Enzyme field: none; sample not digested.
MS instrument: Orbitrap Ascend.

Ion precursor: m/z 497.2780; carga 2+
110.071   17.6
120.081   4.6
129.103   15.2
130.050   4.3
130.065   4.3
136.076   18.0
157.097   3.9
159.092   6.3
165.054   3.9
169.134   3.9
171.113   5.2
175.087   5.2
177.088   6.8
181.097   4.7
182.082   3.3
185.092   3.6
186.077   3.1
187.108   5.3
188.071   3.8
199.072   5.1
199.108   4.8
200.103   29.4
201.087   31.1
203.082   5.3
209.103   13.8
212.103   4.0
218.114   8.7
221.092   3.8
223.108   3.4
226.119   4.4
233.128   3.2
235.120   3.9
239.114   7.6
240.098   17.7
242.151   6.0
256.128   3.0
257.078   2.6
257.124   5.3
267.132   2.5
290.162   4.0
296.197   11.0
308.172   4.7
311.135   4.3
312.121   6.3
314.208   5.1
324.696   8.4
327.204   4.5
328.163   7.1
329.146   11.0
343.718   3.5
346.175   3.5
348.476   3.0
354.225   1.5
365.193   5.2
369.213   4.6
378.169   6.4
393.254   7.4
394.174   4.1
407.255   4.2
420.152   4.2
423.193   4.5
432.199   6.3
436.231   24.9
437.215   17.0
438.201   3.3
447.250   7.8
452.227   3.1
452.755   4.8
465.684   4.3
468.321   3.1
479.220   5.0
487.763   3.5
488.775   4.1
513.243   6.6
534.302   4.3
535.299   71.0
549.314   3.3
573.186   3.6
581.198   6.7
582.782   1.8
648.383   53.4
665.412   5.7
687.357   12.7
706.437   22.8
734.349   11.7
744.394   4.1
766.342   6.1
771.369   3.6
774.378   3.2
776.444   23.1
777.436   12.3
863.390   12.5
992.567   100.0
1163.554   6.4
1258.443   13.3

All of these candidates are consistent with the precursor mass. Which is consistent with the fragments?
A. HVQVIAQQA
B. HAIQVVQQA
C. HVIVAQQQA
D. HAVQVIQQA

Candidate D. Matched b and y ions per candidate: 7 for A, 8 for B, 6 for C and 10 for D.

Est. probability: 0.99
Interpreted peaks:
218.114  y2
346.175  y3
209.103  b2
308.172  b3
436.231  b4
535.299  b5
648.383  b6
324.696  b6^2
776.444  b7
452.755  b8^2
200.103  y2-H2O
201.087  y2-NH3
328.163  y3-H2O
329.146  y3-NH3
290.162  b3-H2O
327.204  internal VQV
110.071  H immonium